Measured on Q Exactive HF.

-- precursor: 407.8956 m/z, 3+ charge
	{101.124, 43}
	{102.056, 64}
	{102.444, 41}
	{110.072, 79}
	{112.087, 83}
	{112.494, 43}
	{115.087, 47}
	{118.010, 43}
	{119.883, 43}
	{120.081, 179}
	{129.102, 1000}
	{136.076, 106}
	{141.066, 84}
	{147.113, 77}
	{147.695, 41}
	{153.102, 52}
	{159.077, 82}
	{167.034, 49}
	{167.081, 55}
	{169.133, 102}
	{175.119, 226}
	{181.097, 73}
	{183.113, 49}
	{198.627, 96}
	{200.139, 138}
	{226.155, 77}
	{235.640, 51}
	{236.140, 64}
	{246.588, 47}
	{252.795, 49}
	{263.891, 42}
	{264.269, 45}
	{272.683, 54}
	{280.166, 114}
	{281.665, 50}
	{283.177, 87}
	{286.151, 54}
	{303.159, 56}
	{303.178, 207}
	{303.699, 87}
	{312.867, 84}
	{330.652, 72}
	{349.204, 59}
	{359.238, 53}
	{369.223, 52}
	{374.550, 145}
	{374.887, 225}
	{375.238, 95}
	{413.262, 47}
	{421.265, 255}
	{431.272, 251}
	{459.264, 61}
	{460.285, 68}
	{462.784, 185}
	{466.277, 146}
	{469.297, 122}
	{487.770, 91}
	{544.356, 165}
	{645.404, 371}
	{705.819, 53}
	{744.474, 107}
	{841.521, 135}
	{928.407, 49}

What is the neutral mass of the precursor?
Subtract 1.00728 from the m/z and multiply the result by 3: 1220.665 Da.

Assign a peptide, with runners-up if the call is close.
  AKT[Phospho]PVTLKQR | high

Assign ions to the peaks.
112.087 immonium R-17; 175.119 y1; 183.113 b2-17; 200.139 b2; 272.683 y4^2; 283.177 b3-98; 286.151 y2-17; 303.178 y2; 375.238 prec-98^3; 413.262 y3-18; 421.265 y7^2; 431.272 y3; 462.784 y8-98^2; 544.356 y4; 645.404 y5; 744.474 y6; 841.521 y7

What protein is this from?
Lamina-associated polypeptide 2, isoforms beta/gamma (TMPO, P42167), residues 206 to 215.

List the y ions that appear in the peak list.
y1, y2, y3, y4, y5, y6 and y7.